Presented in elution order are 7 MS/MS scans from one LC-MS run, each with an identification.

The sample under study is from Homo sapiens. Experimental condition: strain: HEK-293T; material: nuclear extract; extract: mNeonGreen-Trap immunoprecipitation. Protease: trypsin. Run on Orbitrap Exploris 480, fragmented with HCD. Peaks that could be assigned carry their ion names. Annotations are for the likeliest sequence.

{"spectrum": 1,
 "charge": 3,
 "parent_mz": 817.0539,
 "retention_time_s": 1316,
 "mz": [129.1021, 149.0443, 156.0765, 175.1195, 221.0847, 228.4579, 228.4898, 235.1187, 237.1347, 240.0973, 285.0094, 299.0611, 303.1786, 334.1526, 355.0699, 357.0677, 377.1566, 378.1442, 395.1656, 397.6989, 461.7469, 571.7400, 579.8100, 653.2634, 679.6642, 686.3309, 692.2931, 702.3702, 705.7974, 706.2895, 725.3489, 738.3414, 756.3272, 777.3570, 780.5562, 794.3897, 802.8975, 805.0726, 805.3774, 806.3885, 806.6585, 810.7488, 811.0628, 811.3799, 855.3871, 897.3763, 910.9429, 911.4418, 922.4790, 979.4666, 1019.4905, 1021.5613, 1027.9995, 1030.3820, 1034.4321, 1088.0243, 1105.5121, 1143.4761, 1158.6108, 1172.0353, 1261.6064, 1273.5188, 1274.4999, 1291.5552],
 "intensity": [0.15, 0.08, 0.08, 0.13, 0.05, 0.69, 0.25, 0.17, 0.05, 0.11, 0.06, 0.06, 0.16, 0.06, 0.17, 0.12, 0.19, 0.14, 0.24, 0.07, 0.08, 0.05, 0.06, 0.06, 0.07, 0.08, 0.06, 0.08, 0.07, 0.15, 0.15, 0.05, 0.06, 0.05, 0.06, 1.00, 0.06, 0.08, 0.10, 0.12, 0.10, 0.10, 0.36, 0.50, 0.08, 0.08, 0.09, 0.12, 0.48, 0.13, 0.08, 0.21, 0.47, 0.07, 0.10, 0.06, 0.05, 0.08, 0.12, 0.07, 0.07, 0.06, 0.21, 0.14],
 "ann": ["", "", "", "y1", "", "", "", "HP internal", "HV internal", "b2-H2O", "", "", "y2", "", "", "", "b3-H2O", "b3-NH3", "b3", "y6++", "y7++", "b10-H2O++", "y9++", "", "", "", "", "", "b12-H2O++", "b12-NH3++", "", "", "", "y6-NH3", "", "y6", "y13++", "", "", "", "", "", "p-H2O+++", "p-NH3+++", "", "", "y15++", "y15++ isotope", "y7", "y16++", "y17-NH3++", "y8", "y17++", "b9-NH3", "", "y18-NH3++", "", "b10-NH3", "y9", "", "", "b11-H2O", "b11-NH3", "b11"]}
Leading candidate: QEHPHTDSDLMHVKPQHEQR (99%)
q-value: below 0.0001; Protein match: Lymphoid enhancer-binding factor 1 (LEF1, Q9UJU2)

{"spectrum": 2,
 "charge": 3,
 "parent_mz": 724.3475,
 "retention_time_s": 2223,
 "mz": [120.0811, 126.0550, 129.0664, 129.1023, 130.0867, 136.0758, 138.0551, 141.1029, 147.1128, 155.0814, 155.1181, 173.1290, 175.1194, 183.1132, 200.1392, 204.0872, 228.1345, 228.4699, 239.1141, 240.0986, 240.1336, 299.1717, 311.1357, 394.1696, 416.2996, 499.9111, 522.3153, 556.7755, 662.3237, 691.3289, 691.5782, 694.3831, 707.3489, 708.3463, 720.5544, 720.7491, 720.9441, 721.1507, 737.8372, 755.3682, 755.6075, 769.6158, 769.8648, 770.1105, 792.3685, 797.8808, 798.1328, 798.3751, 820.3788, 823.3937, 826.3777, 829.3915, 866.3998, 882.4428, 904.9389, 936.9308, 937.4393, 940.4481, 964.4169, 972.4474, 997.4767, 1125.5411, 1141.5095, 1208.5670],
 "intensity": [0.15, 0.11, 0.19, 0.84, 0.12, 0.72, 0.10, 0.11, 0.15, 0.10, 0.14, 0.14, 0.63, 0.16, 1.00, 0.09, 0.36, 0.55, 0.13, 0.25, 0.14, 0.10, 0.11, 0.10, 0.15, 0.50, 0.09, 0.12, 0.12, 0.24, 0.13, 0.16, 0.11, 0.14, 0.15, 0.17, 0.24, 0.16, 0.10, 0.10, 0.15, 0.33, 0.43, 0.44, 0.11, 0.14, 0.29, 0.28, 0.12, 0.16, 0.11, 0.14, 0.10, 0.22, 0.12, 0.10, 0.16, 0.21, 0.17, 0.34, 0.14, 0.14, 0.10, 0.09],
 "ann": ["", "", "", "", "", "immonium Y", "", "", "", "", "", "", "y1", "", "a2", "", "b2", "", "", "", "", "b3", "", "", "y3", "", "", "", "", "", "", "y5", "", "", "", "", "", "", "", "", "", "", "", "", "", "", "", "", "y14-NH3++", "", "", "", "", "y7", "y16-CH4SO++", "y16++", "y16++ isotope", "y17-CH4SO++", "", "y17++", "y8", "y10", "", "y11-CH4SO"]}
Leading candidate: NLASEKQQM(ox)GADGMYDKLR (90%)
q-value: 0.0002; Protein match: Paired box protein Pax-6 (PAX6, P26367)

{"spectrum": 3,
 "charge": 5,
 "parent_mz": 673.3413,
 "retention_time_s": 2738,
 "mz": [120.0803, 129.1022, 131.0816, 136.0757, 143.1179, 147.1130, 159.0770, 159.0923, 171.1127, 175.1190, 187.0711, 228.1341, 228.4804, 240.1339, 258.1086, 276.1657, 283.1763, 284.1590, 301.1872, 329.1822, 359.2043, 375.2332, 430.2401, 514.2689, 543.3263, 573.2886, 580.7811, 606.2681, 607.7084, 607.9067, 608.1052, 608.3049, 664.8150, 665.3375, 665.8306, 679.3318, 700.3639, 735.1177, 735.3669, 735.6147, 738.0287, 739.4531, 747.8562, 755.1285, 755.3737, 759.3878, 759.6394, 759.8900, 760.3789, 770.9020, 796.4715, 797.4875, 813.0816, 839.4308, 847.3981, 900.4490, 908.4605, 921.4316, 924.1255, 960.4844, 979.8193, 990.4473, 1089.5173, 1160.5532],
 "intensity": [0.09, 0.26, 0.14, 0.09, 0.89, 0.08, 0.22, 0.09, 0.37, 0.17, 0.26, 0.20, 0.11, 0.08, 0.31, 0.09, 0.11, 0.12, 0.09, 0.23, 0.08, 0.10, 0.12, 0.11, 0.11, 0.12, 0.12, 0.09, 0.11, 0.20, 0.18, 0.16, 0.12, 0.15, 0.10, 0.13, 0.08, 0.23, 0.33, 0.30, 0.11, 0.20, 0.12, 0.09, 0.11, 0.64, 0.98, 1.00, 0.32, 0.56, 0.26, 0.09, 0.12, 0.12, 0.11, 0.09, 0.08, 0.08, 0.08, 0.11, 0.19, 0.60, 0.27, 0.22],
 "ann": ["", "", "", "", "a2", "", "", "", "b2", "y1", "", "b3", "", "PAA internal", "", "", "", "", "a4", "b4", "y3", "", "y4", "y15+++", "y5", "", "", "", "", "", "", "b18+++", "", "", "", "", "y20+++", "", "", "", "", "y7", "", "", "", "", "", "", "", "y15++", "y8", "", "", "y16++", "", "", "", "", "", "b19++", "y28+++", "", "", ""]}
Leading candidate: GLGTPPAAMMSHLNGLHHPGHTQSHGPVLAPSR (90%)
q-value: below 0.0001; Protein match: One cut domain family member 2 (ONECUT2, O95948)

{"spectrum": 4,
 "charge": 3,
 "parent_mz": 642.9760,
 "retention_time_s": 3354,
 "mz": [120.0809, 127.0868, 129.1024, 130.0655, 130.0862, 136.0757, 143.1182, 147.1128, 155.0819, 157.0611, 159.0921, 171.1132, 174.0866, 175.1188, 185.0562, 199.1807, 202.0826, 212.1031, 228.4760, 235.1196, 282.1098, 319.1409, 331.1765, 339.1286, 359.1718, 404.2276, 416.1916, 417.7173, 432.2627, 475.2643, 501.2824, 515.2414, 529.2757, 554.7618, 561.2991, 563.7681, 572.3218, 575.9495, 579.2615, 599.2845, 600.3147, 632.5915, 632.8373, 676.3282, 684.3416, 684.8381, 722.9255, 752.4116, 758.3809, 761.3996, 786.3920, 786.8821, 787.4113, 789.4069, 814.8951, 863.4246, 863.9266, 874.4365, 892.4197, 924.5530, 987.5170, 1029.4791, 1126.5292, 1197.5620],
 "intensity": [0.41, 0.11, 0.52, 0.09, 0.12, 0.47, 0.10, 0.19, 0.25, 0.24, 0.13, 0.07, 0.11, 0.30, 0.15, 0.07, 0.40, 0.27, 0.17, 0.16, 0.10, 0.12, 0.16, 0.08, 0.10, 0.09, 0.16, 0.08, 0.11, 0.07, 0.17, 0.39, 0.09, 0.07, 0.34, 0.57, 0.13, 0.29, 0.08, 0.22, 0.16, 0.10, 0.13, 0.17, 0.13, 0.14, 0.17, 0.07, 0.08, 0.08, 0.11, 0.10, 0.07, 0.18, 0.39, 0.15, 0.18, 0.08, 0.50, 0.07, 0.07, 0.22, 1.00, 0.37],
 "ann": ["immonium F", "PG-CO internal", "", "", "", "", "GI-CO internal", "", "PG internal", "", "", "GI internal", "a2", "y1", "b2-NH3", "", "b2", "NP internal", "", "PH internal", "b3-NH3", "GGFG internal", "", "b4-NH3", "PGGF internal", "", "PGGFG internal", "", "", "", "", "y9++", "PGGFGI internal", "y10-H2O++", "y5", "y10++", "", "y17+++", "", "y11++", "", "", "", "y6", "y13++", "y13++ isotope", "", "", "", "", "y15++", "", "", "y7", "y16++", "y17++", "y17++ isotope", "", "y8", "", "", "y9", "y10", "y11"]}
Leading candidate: SNPGGFGIAPHCLDEGTVR (99%)
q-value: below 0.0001; Protein match: Centromere protein V (CENPV, Q7Z7K6)

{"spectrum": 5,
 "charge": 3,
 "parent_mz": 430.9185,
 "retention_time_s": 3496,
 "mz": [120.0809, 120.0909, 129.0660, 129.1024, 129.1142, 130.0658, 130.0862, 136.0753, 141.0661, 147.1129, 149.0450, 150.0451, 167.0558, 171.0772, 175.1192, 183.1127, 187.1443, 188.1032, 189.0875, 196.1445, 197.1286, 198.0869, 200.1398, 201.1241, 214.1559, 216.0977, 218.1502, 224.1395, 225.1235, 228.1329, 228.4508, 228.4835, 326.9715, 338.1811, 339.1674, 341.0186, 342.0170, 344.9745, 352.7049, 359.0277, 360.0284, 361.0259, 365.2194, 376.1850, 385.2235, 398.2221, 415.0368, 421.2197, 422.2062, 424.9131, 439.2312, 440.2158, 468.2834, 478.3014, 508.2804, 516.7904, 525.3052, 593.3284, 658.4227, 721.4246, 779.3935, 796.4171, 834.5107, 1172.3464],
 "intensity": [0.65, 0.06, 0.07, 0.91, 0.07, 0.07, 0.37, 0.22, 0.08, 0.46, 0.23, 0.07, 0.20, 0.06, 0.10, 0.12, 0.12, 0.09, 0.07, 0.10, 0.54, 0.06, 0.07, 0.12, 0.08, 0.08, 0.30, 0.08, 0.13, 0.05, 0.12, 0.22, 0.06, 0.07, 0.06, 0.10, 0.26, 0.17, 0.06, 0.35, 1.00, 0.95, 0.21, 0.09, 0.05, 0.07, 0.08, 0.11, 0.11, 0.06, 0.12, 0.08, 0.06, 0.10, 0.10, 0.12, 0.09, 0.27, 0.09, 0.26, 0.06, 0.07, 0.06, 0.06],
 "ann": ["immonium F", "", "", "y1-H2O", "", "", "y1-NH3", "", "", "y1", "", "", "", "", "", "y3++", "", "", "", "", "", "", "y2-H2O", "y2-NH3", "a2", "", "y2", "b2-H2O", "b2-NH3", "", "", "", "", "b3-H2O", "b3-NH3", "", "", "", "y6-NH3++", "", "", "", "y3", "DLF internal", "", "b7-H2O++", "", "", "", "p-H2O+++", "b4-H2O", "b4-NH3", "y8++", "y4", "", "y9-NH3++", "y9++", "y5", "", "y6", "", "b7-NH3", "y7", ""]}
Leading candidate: QLNTLKDLFAK (99%)
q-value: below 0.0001; Protein match: Centrosomal protein of 290 kDa (CEP290, O15078)

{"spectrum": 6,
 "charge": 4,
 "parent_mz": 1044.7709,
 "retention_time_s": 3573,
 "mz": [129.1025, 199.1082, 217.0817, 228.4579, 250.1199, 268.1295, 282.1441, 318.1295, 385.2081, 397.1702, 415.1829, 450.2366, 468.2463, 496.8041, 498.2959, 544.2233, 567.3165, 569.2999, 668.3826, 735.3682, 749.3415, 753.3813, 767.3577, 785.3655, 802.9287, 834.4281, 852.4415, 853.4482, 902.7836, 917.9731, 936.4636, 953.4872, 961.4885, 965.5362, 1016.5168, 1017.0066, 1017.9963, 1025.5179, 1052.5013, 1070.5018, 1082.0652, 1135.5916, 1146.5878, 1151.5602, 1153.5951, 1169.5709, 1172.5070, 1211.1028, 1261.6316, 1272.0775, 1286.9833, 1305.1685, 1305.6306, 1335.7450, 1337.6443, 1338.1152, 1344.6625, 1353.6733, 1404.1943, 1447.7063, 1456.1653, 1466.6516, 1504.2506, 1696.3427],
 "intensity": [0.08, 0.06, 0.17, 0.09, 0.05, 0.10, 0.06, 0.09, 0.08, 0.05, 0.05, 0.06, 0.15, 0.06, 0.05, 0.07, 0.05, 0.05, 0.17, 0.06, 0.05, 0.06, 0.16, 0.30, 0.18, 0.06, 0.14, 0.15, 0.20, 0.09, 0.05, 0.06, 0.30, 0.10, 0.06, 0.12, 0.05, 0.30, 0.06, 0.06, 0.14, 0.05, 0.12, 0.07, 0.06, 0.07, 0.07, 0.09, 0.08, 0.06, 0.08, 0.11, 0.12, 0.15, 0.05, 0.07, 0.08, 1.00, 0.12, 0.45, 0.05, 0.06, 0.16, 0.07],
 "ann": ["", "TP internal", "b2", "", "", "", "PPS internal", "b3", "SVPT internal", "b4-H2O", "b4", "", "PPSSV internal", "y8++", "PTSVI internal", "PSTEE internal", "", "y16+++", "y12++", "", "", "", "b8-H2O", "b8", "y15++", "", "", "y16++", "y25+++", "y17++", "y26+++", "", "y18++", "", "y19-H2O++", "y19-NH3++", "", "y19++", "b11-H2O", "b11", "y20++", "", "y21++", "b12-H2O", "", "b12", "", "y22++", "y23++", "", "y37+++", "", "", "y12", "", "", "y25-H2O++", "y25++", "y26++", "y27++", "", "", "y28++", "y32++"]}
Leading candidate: TDTPPSSVPTSVISTPSTEEIQSETPGDAQGSPPELKRPR (99%)
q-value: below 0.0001; Protein match: Chromatin assembly factor 1 subunit B (CHAF1B, Q13112)

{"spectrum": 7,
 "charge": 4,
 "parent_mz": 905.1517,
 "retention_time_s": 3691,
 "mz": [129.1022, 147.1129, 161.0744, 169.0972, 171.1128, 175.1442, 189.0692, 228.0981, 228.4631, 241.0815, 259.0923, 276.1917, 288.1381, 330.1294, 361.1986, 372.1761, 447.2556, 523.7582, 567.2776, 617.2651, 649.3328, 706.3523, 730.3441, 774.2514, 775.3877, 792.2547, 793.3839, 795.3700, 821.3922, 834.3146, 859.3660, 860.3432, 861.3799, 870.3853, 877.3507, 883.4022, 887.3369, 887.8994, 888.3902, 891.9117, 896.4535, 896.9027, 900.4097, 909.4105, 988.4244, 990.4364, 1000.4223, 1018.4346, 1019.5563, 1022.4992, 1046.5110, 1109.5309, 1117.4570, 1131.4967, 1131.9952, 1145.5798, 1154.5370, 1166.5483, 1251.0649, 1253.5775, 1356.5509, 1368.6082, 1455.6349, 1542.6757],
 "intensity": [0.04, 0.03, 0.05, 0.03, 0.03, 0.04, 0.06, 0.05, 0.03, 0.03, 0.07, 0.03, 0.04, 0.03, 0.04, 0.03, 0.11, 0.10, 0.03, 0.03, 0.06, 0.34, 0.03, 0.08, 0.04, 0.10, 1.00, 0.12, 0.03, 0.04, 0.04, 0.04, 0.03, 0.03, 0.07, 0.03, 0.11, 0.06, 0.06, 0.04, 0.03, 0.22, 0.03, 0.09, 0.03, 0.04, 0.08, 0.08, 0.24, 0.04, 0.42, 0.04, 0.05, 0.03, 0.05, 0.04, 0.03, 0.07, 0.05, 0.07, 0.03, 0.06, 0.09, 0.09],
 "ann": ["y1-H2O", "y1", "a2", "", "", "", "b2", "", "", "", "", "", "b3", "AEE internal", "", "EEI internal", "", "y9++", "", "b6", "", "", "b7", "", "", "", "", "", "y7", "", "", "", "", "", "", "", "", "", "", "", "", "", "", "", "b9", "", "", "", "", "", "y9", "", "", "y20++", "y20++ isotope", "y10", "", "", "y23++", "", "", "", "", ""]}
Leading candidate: GMVAEEIEEEPAAGDDEELEEEAVPQDESSQKK (90%)
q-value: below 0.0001; Protein match: Small subunit processome component 20 homolog (UTP20, O75691)